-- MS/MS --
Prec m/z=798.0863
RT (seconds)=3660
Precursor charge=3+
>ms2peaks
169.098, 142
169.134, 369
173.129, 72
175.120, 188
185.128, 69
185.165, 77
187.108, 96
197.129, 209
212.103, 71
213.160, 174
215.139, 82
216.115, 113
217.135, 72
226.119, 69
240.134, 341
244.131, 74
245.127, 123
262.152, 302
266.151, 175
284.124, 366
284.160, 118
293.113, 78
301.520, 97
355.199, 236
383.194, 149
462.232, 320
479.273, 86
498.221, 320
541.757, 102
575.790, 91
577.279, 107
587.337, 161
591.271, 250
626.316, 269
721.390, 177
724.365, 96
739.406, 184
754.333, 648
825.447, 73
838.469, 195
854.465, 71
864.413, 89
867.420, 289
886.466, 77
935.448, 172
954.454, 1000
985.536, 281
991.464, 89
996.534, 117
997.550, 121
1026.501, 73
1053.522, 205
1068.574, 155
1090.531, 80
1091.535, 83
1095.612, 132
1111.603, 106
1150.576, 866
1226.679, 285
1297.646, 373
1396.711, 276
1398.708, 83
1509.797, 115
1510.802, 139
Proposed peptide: ASVPADVDKIVFPVSIYEAESR
Assignment confidence: 99%
Alternatives: none
Modified residues: none
Chemical formula: C108H170N26O35
Monoisotopic mass: 2391.2322 Da
Cleavages seen: 13 of 21
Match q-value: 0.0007
Interpreted peaks: 169.10 int(PA), 169.13 int(VP-28), 175.12 y1, 185.17 int(IV-28), 187.11 int(SV), 197.13 int(VP), 213.16 int(IV), 240.13 b3-18, 244.13 int(DK), 245.13 y2-17, 262.15 y2, 266.15 int(SVP-18), 284.12 int(PAD), 284.16 int(SVP), 293.11 int(YE), 355.20 b4, 383.19 int(VPAD), 462.23 y4, 498.22 int(PADVD), 575.79 y10(2+), 591.27 y5, 626.32 int(PADVDK), 754.33 y6, 867.42 y7, 954.45 y8, 996.53 b10, 1053.52 y9, 1095.61 b11, 1150.58 y10, 1297.65 y11, 1396.71 y12, 1509.80 y13, 1510.80 y13+i

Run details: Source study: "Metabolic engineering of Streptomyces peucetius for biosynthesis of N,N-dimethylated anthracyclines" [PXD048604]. The sample comes from Streptomyces peucetius subsp. caesius. The peptides come from proteins digested with trypsin. The spectra come from Q Exactive HF, and fragmentation was by HCD.